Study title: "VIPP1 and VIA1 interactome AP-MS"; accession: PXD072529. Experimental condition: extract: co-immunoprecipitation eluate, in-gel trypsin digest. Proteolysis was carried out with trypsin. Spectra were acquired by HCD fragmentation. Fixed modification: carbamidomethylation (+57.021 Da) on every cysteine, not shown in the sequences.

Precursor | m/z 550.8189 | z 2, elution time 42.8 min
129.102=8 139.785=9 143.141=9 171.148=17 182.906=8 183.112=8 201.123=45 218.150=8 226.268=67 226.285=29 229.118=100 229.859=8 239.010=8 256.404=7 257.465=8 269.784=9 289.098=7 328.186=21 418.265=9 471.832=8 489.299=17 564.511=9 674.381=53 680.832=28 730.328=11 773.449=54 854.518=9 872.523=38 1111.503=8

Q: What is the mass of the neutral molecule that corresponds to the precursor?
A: A neutral mass of 1099.623 Da follows from (m/z − 1.00728) × 2.

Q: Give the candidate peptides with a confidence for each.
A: VEVVGQASIAK
Assignment confidence: 99%

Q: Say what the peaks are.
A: 229.118 -> b2 | 773.449 -> y8 | 674.381 -> y7 | 201.123 -> a2 | 872.523 -> y9 | 328.186 -> b3 | 489.299 -> y5 | 418.265 -> y4 | 129.102 -> y1-H2O | 218.150 -> y2